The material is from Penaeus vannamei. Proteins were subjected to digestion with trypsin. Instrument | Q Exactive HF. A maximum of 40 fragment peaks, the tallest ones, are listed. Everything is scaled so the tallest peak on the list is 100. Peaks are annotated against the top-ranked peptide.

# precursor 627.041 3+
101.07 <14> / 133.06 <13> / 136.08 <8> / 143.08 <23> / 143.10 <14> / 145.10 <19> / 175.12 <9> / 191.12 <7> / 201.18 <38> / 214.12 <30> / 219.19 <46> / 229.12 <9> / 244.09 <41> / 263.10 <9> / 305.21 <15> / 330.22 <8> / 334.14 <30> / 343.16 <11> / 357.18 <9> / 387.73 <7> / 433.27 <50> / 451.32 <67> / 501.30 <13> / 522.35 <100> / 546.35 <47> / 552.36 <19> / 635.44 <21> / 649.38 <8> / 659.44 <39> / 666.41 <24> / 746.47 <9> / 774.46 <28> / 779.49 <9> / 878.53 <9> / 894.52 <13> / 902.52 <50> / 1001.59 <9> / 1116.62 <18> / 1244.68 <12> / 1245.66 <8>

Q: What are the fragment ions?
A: 101.07: Imm-Q, 229.12: int LD, 244.09: int DQ, 305.21: whole tag, 343.16: int DQV, 357.18: int LDQ, 433.27: b1, 451.32: y1, 522.35: y2, 546.35: b2, 635.44: y3, 659.44: b3, 746.47: y4-NH3, 774.46: b4, 878.53: y5, 902.52: b5, 1001.59: b6, 1116.62: b7, 1244.68: b8

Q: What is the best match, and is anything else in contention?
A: (itraq8)-QLLDQVDQIAK(itraq8), probability 99%

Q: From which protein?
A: Transmembrane emp24 domain-containing protein 9 (C7M84_022213, A0A423U7E5), residues 110 to 120.

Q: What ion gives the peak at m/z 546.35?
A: m/z 546.35 is assigned as b2, that is, the first 2 residues (QL), charge 1+.